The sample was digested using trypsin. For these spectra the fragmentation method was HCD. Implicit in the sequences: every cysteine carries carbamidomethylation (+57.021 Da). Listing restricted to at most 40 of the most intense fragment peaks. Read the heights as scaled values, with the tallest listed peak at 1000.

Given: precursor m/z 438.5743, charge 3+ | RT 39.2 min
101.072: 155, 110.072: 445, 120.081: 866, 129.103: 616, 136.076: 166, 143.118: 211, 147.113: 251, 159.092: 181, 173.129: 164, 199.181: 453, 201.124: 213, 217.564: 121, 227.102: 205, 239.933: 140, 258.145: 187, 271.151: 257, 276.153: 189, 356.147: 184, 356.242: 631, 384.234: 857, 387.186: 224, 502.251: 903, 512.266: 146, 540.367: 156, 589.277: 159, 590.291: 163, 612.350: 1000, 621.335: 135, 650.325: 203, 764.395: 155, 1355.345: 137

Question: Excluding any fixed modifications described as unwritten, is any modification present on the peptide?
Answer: No, none to report.

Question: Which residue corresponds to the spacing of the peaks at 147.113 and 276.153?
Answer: The distance between the peaks is 129.040, which fits the residue mass of glutamate (E), 129.043.

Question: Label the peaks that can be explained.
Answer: 147.113 is y1, 276.153 is y2, 502.251 is y4, 589.277 is y5, 271.151 is b2, 384.234 is b3, 612.350 is b5, 129.103 is y1-H2O, 258.145 is y2-H2O, 387.186 is y3-H2O, 356.242 is a3, 173.129 is internal LS-CO, 201.124 is internal LS, 227.102 is internal PE, 356.147 is internal PEE

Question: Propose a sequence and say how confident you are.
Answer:
  RNLLDLSPEEK | 99%

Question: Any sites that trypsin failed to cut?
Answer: The chain stayed uncut after R1, which makes 1.